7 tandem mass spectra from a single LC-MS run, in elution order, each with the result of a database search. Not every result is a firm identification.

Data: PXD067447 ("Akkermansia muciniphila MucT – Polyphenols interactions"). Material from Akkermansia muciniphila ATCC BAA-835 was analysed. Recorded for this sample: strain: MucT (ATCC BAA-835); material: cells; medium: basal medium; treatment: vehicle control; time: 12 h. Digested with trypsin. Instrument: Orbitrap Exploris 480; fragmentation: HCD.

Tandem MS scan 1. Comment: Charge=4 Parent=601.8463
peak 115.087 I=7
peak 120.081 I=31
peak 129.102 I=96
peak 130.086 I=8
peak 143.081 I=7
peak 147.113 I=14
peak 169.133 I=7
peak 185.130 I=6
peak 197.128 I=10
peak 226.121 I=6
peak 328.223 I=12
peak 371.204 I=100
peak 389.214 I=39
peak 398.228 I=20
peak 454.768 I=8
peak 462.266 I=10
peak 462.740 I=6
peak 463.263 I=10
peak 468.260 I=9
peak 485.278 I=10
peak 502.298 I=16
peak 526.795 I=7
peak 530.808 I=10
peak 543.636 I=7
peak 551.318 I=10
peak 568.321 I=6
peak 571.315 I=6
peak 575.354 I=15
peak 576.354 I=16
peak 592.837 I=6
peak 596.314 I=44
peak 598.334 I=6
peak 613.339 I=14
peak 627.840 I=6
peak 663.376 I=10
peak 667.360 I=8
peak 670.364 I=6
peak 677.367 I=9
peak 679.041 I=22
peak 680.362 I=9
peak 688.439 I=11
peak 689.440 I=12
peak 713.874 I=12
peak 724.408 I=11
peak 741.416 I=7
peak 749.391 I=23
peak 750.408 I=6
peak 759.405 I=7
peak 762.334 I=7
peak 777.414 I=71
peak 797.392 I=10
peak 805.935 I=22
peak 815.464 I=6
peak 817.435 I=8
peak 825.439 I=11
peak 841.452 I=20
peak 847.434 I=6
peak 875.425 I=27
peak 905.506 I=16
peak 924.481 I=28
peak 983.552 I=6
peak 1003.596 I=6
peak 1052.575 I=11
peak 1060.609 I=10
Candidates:
1) KLGDLDVALHQAKEDLTRLLR - 45%
2) LRPEFIQRKPLQEQFSFIK - 10%
3) other - 45%
Peak labels for the leading candidate:
peak 115.087 I=7 n/a
peak 120.081 I=31 n/a
peak 129.102 I=96 n/a
peak 130.086 I=8 n/a
peak 143.081 I=7 n/a
peak 147.113 I=14 n/a
peak 169.133 I=7 n/a
peak 185.130 I=6 n/a
peak 197.128 I=10 n/a
peak 226.121 I=6 n/a
peak 328.223 I=12 n/a
peak 371.204 I=100 b(7)++
peak 389.214 I=39 n/a
peak 398.228 I=20 n/a
peak 454.768 I=8 n/a
peak 462.266 I=10 n/a
peak 462.740 I=6 n/a
peak 463.263 I=10 b(9)++
peak 468.260 I=9 n/a
peak 485.278 I=10 n/a
peak 502.298 I=16 n/a
peak 526.795 I=7 n/a
peak 530.808 I=10 n/a
peak 543.636 I=7 n/a
peak 551.318 I=10 n/a
peak 568.321 I=6 n/a
peak 571.315 I=6 n/a
peak 575.354 I=15 n/a
peak 576.354 I=16 n/a
peak 592.837 I=6 n/a
peak 596.314 I=44 n/a
peak 598.334 I=6 n/a
peak 613.339 I=14 n/a
peak 627.840 I=6 n/a
peak 663.376 I=10 y(11)-NH3++
peak 667.360 I=8 n/a
peak 670.364 I=6 n/a
peak 677.367 I=9 n/a
peak 679.041 I=22 n/a
peak 680.362 I=9 n/a
peak 688.439 I=11 n/a
peak 689.440 I=12 n/a
peak 713.874 I=12 n/a
peak 724.408 I=11 n/a
peak 741.416 I=7 n/a
peak 749.391 I=23 n/a
peak 750.408 I=6 n/a
peak 759.405 I=7 n/a
peak 762.334 I=7 n/a
peak 777.414 I=71 n/a
peak 797.392 I=10 n/a
peak 805.935 I=22 n/a
peak 815.464 I=6 n/a
peak 817.435 I=8 n/a
peak 825.439 I=11 n/a
peak 841.452 I=20 n/a
peak 847.434 I=6 n/a
peak 875.425 I=27 n/a
peak 905.506 I=16 n/a
peak 924.481 I=28 b(17)++
peak 983.552 I=6 n/a
peak 1003.596 I=6 n/a
peak 1052.575 I=11 n/a
peak 1060.609 I=10 n/a

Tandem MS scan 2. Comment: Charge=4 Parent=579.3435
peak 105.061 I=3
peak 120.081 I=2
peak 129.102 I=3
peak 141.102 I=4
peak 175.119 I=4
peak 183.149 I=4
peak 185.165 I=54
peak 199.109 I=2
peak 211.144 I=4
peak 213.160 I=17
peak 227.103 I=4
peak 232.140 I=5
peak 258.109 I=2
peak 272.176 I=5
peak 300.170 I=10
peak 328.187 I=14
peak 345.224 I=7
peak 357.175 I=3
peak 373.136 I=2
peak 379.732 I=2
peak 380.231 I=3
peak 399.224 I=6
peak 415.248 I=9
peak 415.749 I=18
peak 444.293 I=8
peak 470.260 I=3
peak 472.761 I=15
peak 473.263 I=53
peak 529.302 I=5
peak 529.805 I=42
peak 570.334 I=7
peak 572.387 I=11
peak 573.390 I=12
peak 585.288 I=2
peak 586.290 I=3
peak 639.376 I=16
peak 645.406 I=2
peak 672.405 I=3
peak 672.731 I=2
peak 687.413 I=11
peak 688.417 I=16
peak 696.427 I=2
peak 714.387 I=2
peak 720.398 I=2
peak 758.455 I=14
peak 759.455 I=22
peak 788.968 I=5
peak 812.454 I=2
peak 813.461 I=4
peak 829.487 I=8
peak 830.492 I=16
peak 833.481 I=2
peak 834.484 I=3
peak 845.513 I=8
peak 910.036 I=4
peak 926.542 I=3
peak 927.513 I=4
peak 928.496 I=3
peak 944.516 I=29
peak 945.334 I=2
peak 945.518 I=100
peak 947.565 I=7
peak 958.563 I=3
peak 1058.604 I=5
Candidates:
1) IWVPELGQFVKMKISAKALR - 90%
PTMs: none | Share of listed intensity explained: 10% | Protein match: Large ribosomal subunit protein bL28 (rpmB, B2URC9) | Taxon: Akkermansia muciniphila
Peak labels:
peak 105.061 I=3 n/a
peak 120.081 I=2 imm F
peak 129.102 I=3 n/a
peak 141.102 I=4 n/a
peak 175.119 I=4 y(1)
peak 183.149 I=4 n/a
peak 185.165 I=54 n/a
peak 199.109 I=2 n/a
peak 211.144 I=4 n/a
peak 213.160 I=17 n/a
peak 227.103 I=4 n/a
peak 232.140 I=5 n/a
peak 258.109 I=2 n/a
peak 272.176 I=5 a(2)
peak 300.170 I=10 b(2)
peak 328.187 I=14 n/a
peak 345.224 I=7 n/a
peak 357.175 I=3 n/a
peak 373.136 I=2 n/a
peak 379.732 I=2 n/a
peak 380.231 I=3 n/a
peak 399.224 I=6 n/a
peak 415.248 I=9 n/a
peak 415.749 I=18 n/a
peak 444.293 I=8 n/a
peak 470.260 I=3 n/a
peak 472.761 I=15 n/a
peak 473.263 I=53 n/a
peak 529.302 I=5 n/a
peak 529.805 I=42 n/a
peak 570.334 I=7 n/a
peak 572.387 I=11 n/a
peak 573.390 I=12 n/a
peak 585.288 I=2 n/a
peak 586.290 I=3 n/a
peak 639.376 I=16 y(17)+++
peak 645.406 I=2 y(6)
peak 672.405 I=3 y(18)+++
peak 672.731 I=2 n/a
peak 687.413 I=11 n/a
peak 688.417 I=16 n/a
peak 696.427 I=2 y(12)++
peak 714.387 I=2 n/a
peak 720.398 I=2 n/a
peak 758.455 I=14 n/a
peak 759.455 I=22 n/a
peak 788.968 I=5 y(14)++
peak 812.454 I=2 n/a
peak 813.461 I=4 n/a
peak 829.487 I=8 n/a
peak 830.492 I=16 n/a
peak 833.481 I=2 n/a
peak 834.484 I=3 n/a
peak 845.513 I=8 y(15)++
peak 910.036 I=4 y(16)++
peak 926.542 I=3 n/a
peak 927.513 I=4 n/a
peak 928.496 I=3 n/a
peak 944.516 I=29 n/a
peak 945.334 I=2 n/a
peak 945.518 I=100 n/a
peak 947.565 I=7 n/a
peak 958.563 I=3 y(17)++
peak 1058.604 I=5 n/a

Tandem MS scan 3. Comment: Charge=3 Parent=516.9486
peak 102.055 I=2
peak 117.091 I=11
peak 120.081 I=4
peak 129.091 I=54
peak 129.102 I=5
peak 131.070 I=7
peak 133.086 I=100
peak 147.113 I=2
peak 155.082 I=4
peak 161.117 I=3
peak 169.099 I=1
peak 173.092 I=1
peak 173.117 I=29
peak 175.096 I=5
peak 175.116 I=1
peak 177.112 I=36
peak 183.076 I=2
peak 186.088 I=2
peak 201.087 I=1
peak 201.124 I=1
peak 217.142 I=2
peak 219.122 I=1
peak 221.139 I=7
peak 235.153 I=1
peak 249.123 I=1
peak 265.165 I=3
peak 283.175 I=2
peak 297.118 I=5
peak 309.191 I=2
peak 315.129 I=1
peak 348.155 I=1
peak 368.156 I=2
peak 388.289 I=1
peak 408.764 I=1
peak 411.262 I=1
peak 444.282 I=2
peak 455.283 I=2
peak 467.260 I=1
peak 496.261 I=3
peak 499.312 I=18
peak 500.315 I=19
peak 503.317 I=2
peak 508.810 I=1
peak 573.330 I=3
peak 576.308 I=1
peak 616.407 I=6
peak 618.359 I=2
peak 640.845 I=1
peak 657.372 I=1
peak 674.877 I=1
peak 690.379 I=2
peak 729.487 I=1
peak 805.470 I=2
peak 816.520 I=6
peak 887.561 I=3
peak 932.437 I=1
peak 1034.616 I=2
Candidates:
1) EANAEFASILDKLK - 90%
PTMs: none | Share of listed intensity explained: 15% | Protein match: 3-deoxy-D-manno-octulosonic acid transferase (Amuc_0474, B2UNU2) | Taxon: Akkermansia muciniphila
Peak labels:
peak 102.055 I=2 a(1)
peak 117.091 I=11 n/a
peak 120.081 I=4 imm F
peak 129.091 I=54 n/a
peak 129.102 I=5 y(1)-H2O
peak 131.070 I=7 n/a
peak 133.086 I=100 n/a
peak 147.113 I=2 y(1)
peak 155.082 I=4 n/a
peak 161.117 I=3 n/a
peak 169.099 I=1 n/a
peak 173.092 I=1 a(2)
peak 173.117 I=29 n/a
peak 175.096 I=5 n/a
peak 175.116 I=1 n/a
peak 177.112 I=36 n/a
peak 183.076 I=2 b(2)-H2O
peak 186.088 I=2 n/a
peak 201.087 I=1 b(2)
peak 201.124 I=1 n/a
peak 217.142 I=2 n/a
peak 219.122 I=1 n/a
peak 221.139 I=7 n/a
peak 235.153 I=1 n/a
peak 249.123 I=1 n/a
peak 265.165 I=3 n/a
peak 283.175 I=2 n/a
peak 297.118 I=5 b(3)-H2O
peak 309.191 I=2 n/a
peak 315.129 I=1 b(3)
peak 348.155 I=1 n/a
peak 368.156 I=2 b(4)-H2O
peak 388.289 I=1 y(3)
peak 408.764 I=1 y(7)++
peak 411.262 I=1 n/a
peak 444.282 I=2 y(8)++
peak 455.283 I=2 n/a
peak 467.260 I=1 n/a
peak 496.261 I=3 n/a
peak 499.312 I=18 n/a
peak 500.315 I=19 n/a
peak 503.317 I=2 y(4)
peak 508.810 I=1 y(9)-H2O++
peak 573.330 I=3 y(10)-H2O++
peak 576.308 I=1 n/a
peak 616.407 I=6 y(5)
peak 618.359 I=2 n/a
peak 640.845 I=1 n/a
peak 657.372 I=1 n/a
peak 674.877 I=1 y(12)++
peak 690.379 I=2 n/a
peak 729.487 I=1 y(6)
peak 805.470 I=2 n/a
peak 816.520 I=6 y(7)
peak 887.561 I=3 y(8)
peak 932.437 I=1 n/a
peak 1034.616 I=2 y(9)

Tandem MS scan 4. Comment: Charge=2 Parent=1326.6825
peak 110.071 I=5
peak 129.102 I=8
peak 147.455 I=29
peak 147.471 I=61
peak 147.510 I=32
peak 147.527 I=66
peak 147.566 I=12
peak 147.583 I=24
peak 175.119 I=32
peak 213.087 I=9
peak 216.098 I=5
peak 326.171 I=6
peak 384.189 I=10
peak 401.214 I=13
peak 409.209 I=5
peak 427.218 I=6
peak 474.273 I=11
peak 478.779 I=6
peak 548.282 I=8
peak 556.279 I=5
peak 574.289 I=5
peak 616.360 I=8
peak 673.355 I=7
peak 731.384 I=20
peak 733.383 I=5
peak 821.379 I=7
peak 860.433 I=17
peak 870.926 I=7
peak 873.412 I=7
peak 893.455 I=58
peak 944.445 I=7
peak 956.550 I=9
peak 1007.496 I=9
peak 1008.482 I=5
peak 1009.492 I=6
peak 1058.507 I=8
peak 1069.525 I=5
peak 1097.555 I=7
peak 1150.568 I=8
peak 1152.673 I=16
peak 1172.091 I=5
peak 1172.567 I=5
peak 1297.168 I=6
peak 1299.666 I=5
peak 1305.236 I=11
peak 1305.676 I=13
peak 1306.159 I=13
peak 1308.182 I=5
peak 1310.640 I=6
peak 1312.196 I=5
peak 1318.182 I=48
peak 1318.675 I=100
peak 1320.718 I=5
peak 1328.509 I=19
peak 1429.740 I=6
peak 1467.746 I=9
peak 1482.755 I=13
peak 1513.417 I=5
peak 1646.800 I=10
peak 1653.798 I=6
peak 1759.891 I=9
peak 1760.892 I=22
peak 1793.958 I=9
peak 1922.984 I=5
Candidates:
1) MSLKRDEFPLVIQSDMTLFPER - 90%
PTMs: none | Share of listed intensity explained: 22% | Protein match: PDZ/DHR/GLGF domain protein (Amuc_0175, B2ULX5) | Taxon: Akkermansia muciniphila
Peak labels:
peak 110.071 I=5 n/a
peak 129.102 I=8 n/a
peak 147.455 I=29 n/a
peak 147.471 I=61 n/a
peak 147.510 I=32 n/a
peak 147.527 I=66 n/a
peak 147.566 I=12 n/a
peak 147.583 I=24 n/a
peak 175.119 I=32 y(1)
peak 213.087 I=9 n/a
peak 216.098 I=5 n/a
peak 326.171 I=6 n/a
peak 384.189 I=10 y(3)-NH3
peak 401.214 I=13 y(3)
peak 409.209 I=5 n/a
peak 427.218 I=6 n/a
peak 474.273 I=11 n/a
peak 478.779 I=6 n/a
peak 548.282 I=8 y(4)
peak 556.279 I=5 n/a
peak 574.289 I=5 n/a
peak 616.360 I=8 b(5)
peak 673.355 I=7 n/a
peak 731.384 I=20 b(6)
peak 733.383 I=5 n/a
peak 821.379 I=7 n/a
peak 860.433 I=17 b(7)
peak 870.926 I=7 n/a
peak 873.412 I=7 n/a
peak 893.455 I=58 y(7)
peak 944.445 I=7 n/a
peak 956.550 I=9 n/a
peak 1007.496 I=9 b(8)
peak 1008.482 I=5 y(8)
peak 1009.492 I=6 y(8) isotope
peak 1058.507 I=8 n/a
peak 1069.525 I=5 n/a
peak 1097.555 I=7 n/a
peak 1150.568 I=8 n/a
peak 1152.673 I=16 n/a
peak 1172.091 I=5 n/a
peak 1172.567 I=5 n/a
peak 1297.168 I=6 n/a
peak 1299.666 I=5 b(11)-NH3
peak 1305.236 I=11 n/a
peak 1305.676 I=13 n/a
peak 1306.159 I=13 n/a
peak 1308.182 I=5 n/a
peak 1310.640 I=6 n/a
peak 1312.196 I=5 n/a
peak 1318.182 I=48 n/a
peak 1318.675 I=100 n/a
peak 1320.718 I=5 n/a
peak 1328.509 I=19 n/a
peak 1429.740 I=6 n/a
peak 1467.746 I=9 n/a
peak 1482.755 I=13 n/a
peak 1513.417 I=5 n/a
peak 1646.800 I=10 n/a
peak 1653.798 I=6 n/a
peak 1759.891 I=9 b(15)
peak 1760.892 I=22 n/a
peak 1793.958 I=9 n/a
peak 1922.984 I=5 n/a

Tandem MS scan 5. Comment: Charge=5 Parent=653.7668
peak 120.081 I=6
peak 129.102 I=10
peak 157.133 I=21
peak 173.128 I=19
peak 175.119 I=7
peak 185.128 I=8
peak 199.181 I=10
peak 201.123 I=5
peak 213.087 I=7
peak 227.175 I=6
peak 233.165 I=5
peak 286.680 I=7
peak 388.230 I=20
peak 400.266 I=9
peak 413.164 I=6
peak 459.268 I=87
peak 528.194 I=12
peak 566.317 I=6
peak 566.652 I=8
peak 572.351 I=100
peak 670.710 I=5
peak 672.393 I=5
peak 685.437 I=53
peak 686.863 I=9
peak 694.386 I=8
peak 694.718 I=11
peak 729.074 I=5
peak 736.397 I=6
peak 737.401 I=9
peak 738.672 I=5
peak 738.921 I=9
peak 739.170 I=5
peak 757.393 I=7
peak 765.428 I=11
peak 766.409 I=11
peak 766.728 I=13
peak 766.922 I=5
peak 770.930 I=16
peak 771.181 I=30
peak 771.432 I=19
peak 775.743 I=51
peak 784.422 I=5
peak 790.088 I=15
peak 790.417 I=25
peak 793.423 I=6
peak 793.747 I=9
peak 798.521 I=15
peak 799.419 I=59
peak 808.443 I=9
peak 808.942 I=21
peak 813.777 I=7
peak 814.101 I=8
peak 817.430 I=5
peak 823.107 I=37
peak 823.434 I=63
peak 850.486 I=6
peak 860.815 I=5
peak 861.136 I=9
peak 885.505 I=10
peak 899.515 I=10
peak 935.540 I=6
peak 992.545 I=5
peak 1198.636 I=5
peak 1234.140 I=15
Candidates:
1) LFDSKNLSRVPDVKVVPDAEDAALLLANVR - 90%
PTMs: none | Share of listed intensity explained: 68% | Protein match: Uncharacterized protein (Amuc_0126, B2ULS6) | Taxon: Akkermansia muciniphila
Peak labels:
peak 120.081 I=6 imm F
peak 129.102 I=10 n/a
peak 157.133 I=21 int AL-CO
peak 173.128 I=19 int LS-CO
peak 175.119 I=7 y(1)
peak 185.128 I=8 int AL
peak 199.181 I=10 int LL-CO
peak 201.123 I=5 int LS
peak 213.087 I=7 int PD
peak 227.175 I=6 int LL
peak 233.165 I=5 a(2)
peak 286.680 I=7 y(5)++
peak 388.230 I=20 y(3)
peak 400.266 I=9 n/a
peak 413.164 I=6 int PDAE
peak 459.268 I=87 y(4)
peak 528.194 I=12 int PDAED
peak 566.317 I=6 n/a
peak 566.652 I=8 n/a
peak 572.351 I=100 y(5)
peak 670.710 I=5 b(18)+++
peak 672.393 I=5 n/a
peak 685.437 I=53 y(6)
peak 686.863 I=9 b(12)++
peak 694.386 I=8 b(19)+++
peak 694.718 I=11 b(19)+++ isotope
peak 729.074 I=5 n/a
peak 736.397 I=6 b(13)++
peak 737.401 I=9 b(20)+++
peak 738.672 I=5 n/a
peak 738.921 I=9 n/a
peak 739.170 I=5 n/a
peak 757.393 I=7 n/a
peak 765.428 I=11 n/a
peak 766.409 I=11 n/a
peak 766.728 I=13 n/a
peak 766.922 I=5 n/a
peak 770.930 I=16 n/a
peak 771.181 I=30 n/a
peak 771.432 I=19 n/a
peak 775.743 I=51 b(21)+++
peak 784.422 I=5 n/a
peak 790.088 I=15 n/a
peak 790.417 I=25 n/a
peak 793.423 I=6 n/a
peak 793.747 I=9 n/a
peak 798.521 I=15 y(7)
peak 799.419 I=59 b(22)+++
peak 808.443 I=9 n/a
peak 808.942 I=21 n/a
peak 813.777 I=7 n/a
peak 814.101 I=8 n/a
peak 817.430 I=5 n/a
peak 823.107 I=37 b(23)+++
peak 823.434 I=63 b(23)+++ isotope
peak 850.486 I=6 n/a
peak 860.815 I=5 n/a
peak 861.136 I=9 n/a
peak 885.505 I=10 n/a
peak 899.515 I=10 b(16)++
peak 935.540 I=6 n/a
peak 992.545 I=5 n/a
peak 1198.636 I=5 b(22)++
peak 1234.140 I=15 b(23)++

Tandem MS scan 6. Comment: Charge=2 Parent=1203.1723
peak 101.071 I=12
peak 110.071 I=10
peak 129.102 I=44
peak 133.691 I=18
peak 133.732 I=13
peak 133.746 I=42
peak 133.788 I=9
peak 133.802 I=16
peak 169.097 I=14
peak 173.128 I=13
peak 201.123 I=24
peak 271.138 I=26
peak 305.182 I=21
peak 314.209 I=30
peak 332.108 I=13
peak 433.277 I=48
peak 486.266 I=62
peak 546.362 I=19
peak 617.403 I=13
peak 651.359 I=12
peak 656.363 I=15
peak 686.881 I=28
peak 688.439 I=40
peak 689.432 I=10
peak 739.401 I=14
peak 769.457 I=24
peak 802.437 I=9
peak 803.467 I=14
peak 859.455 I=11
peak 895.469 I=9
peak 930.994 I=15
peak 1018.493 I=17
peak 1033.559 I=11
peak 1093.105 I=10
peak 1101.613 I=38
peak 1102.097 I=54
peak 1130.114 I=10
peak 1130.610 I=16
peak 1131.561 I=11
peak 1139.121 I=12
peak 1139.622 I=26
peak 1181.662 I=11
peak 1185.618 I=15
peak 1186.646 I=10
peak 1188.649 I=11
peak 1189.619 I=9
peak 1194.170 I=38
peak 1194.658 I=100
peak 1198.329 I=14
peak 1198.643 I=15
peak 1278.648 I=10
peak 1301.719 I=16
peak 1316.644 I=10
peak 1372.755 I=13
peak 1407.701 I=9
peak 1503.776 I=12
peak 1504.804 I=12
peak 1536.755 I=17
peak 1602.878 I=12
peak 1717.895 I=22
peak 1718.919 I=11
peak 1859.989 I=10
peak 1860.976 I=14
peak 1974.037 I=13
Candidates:
1) RITDAVITNGFLAMVDAAIKTGK - 99%
PTMs: none | Share of listed intensity explained: 56% | Protein match: Tetratricopeptide TPR_2 repeat protein (Amuc_0544, B2UP12) | Taxon: Akkermansia muciniphila
Peak labels:
peak 101.071 I=12 n/a
peak 110.071 I=10 n/a
peak 129.102 I=44 y(1)-H2O
peak 133.691 I=18 n/a
peak 133.732 I=13 n/a
peak 133.746 I=42 n/a
peak 133.788 I=9 n/a
peak 133.802 I=16 n/a
peak 169.097 I=14 n/a
peak 173.128 I=13 n/a
peak 201.123 I=24 n/a
peak 271.138 I=26 n/a
peak 305.182 I=21 y(3)
peak 314.209 I=30 int VIT
peak 332.108 I=13 n/a
peak 433.277 I=48 y(4)
peak 486.266 I=62 b(4)
peak 546.362 I=19 y(5)
peak 617.403 I=13 y(6)
peak 651.359 I=12 b(12)++
peak 656.363 I=15 b(6)
peak 686.881 I=28 b(13)++
peak 688.439 I=40 y(7)
peak 689.432 I=10 n/a
peak 739.401 I=14 n/a
peak 769.457 I=24 b(7)
peak 802.437 I=9 n/a
peak 803.467 I=14 y(8)
peak 859.455 I=11 b(16)++
peak 895.469 I=9 n/a
peak 930.994 I=15 n/a
peak 1018.493 I=17 n/a
peak 1033.559 I=11 y(10)
peak 1093.105 I=10 b(21)-NH3++
peak 1101.613 I=38 b(21)++
peak 1102.097 I=54 n/a
peak 1130.114 I=10 b(22)++
peak 1130.610 I=16 b(22)++ isotope
peak 1131.561 I=11 n/a
peak 1139.121 I=12 n/a
peak 1139.622 I=26 n/a
peak 1181.662 I=11 n/a
peak 1185.618 I=15 n/a
peak 1186.646 I=10 n/a
peak 1188.649 I=11 b(11)
peak 1189.619 I=9 n/a
peak 1194.170 I=38 p-H2O++
peak 1194.658 I=100 p-NH3++
peak 1198.329 I=14 n/a
peak 1198.643 I=15 n/a
peak 1278.648 I=10 n/a
peak 1301.719 I=16 b(12)
peak 1316.644 I=10 n/a
peak 1372.755 I=13 b(13)
peak 1407.701 I=9 n/a
peak 1503.776 I=12 b(14)
peak 1504.804 I=12 n/a
peak 1536.755 I=17 n/a
peak 1602.878 I=12 b(15)
peak 1717.895 I=22 b(16)
peak 1718.919 I=11 n/a
peak 1859.989 I=10 b(18)
peak 1860.976 I=14 n/a
peak 1974.037 I=13 n/a

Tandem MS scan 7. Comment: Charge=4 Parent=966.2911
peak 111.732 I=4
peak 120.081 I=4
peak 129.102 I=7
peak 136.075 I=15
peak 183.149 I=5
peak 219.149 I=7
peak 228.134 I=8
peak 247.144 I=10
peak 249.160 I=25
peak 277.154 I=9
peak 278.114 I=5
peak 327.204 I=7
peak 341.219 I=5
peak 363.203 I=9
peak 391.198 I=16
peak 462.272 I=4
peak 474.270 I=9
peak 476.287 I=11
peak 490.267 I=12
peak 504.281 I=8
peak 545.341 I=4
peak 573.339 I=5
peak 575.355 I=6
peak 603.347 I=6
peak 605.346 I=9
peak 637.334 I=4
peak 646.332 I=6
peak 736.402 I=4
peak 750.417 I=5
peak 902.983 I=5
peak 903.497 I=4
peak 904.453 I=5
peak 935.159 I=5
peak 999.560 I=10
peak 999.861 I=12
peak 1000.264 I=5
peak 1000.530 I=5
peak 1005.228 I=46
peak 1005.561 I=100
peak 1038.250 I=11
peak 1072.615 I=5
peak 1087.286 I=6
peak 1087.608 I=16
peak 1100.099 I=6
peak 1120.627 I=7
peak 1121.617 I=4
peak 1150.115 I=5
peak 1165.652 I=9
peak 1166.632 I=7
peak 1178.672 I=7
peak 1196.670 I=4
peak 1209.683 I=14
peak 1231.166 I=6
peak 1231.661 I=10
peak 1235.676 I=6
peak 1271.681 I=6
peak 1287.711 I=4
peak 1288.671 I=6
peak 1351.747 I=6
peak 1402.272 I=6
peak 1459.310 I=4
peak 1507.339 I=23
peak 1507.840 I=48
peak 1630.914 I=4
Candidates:
1) IYGGLVFVPLTGALMGEINKLSKNHPPLNLVEATQK - 90%
PTMs: none | Share of listed intensity explained: 70% | Protein match: Trypsin-like protein serine protease typically periplasmic contain C-terminal PDZ domain-like protein (Amuc_0670, B2UPX2) | Taxon: Akkermansia muciniphila
Peak labels:
peak 111.732 I=4 n/a
peak 120.081 I=4 imm F
peak 129.102 I=7 y(1)-H2O
peak 136.075 I=15 imm Y
peak 183.149 I=5 n/a
peak 219.149 I=7 n/a
peak 228.134 I=8 int GGL
peak 247.144 I=10 n/a
peak 249.160 I=25 a(2)
peak 277.154 I=9 b(2)
peak 278.114 I=5 int YGG
peak 327.204 I=7 int NLV
peak 341.219 I=5 int LNL
peak 363.203 I=9 a(4)
peak 391.198 I=16 b(4)
peak 462.272 I=4 n/a
peak 474.270 I=9 n/a
peak 476.287 I=11 a(5)
peak 490.267 I=12 n/a
peak 504.281 I=8 b(5)
peak 545.341 I=4 n/a
peak 573.339 I=5 n/a
peak 575.355 I=6 a(6)
peak 603.347 I=6 b(6)
peak 605.346 I=9 y(11)++
peak 637.334 I=4 n/a
peak 646.332 I=6 n/a
peak 736.402 I=4 n/a
peak 750.417 I=5 b(7)
peak 902.983 I=5 n/a
peak 903.497 I=4 n/a
peak 904.453 I=5 n/a
peak 935.159 I=5 y(26)+++
peak 999.560 I=10 n/a
peak 999.861 I=12 n/a
peak 1000.264 I=5 n/a
peak 1000.530 I=5 n/a
peak 1005.228 I=46 y(28)+++
peak 1005.561 I=100 y(28)+++ isotope
peak 1038.250 I=11 y(29)+++
peak 1072.615 I=5 y(19)++
peak 1087.286 I=6 y(30)+++
peak 1087.608 I=16 n/a
peak 1100.099 I=6 n/a
peak 1120.627 I=7 n/a
peak 1121.617 I=4 n/a
peak 1150.115 I=5 n/a
peak 1165.652 I=9 y(21)++
peak 1166.632 I=7 n/a
peak 1178.672 I=7 n/a
peak 1196.670 I=4 b(34)+++
peak 1209.683 I=14 y(11)
peak 1231.166 I=6 y(22)++
peak 1231.661 I=10 y(22)++ isotope
peak 1235.676 I=6 n/a
peak 1271.681 I=6 n/a
peak 1287.711 I=4 y(23)++
peak 1288.671 I=6 n/a
peak 1351.747 I=6 y(25)++
peak 1402.272 I=6 y(26)++
peak 1459.310 I=4 n/a
peak 1507.339 I=23 y(28)++
peak 1507.840 I=48 y(28)++ isotope
peak 1630.914 I=4 n/a